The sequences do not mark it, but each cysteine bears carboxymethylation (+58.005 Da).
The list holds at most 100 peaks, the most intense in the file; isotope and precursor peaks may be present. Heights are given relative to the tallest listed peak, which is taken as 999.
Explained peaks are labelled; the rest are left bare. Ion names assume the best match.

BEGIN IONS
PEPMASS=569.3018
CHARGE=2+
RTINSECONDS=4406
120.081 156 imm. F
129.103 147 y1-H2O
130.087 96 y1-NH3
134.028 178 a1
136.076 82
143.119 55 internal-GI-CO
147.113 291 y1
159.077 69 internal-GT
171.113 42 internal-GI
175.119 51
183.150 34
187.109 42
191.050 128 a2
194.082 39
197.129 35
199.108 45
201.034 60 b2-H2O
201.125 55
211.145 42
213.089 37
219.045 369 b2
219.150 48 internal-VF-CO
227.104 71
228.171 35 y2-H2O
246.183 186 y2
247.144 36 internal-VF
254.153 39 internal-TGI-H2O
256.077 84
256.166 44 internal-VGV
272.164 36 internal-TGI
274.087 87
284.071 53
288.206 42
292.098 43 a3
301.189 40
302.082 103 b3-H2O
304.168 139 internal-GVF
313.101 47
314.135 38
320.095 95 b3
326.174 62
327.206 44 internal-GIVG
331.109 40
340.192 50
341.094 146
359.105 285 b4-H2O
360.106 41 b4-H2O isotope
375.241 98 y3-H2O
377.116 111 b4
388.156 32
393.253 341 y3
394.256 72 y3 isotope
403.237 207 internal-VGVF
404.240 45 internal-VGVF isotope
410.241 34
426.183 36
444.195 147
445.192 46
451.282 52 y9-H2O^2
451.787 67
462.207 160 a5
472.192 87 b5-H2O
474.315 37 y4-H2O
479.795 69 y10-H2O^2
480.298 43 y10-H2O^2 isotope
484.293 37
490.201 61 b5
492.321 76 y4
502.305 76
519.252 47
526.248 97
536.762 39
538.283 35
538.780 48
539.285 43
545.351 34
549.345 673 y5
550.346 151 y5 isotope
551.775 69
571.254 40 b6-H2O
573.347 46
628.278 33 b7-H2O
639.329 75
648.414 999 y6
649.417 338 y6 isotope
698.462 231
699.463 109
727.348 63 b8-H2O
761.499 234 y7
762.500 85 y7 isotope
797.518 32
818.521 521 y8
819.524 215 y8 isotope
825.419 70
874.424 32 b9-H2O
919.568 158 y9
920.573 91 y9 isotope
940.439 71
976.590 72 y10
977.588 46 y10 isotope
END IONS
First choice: CGTGIVGVFVK
Certainty: 99%
Runners-up: none
Modifications: only the fixed ones
Chemical formula: C51H84N12O15S
Monoisotopic mass: 1136.5900 Da
Error: -0.8 ppm
Intensity explained: 74%
Bonds covered: 10 of 10
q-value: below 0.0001
Protein match: PDZ and LIM domain protein 1 (Pdlim1, O70400)
Species: Mus musculus
Precursor neutral mass: 1136.589 Da
Order taken from the database: none

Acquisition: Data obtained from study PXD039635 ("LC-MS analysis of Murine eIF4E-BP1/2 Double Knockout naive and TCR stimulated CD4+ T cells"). organism=Mus musculus. Sorted naive CD4+ T cells lysed in RIPA, run into a stacking gel band, reduced, alkylated, trypsin digested; nanoLC (C18, 3 h gradient) on Orbitrap Fusion, HCD. Recorded for this sample: material: CD4+ T cells. The peptides come from proteins digested with trypsin. Analysis was carried out on Orbitrap Fusion.